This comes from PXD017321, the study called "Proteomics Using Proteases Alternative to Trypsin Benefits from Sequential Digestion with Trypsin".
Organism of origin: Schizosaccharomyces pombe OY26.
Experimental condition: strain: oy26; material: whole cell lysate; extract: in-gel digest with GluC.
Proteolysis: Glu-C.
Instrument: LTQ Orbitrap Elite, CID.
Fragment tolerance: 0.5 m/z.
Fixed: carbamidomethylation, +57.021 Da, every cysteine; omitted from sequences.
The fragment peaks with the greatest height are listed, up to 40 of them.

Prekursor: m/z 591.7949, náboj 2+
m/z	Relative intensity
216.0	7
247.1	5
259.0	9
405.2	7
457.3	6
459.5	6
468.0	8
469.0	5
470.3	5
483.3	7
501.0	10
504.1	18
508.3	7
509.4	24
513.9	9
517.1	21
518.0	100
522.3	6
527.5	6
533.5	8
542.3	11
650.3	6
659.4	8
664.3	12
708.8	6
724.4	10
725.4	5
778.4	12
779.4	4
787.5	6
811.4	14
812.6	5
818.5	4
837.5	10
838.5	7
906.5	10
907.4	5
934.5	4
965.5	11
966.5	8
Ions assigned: a3+ = 216.0 | y2-H2O+ = 259.0 | y3+ = 405.2 | y7++ = 470.3 | y8++ = 513.9 | b9++ = 518.0 | y9++ = 542.3 | b6+ = 650.3 | y5+ = 664.3 | b7+ = 778.4 | b7+ 13C = 779.4 | y6+ = 811.4 | y6+ 13C = 812.6 | b8+ = 906.5 | b8+ 13C = 907.4
Sequence: VGSKFMQKEE (very high)
Chemical formula: C51H83N13O17S | Calculated monoisotopic mass: 1181.5751 Da | Backbone bonds with an ion: 9 of 9 | Measured neutral mass: 1181.575 Da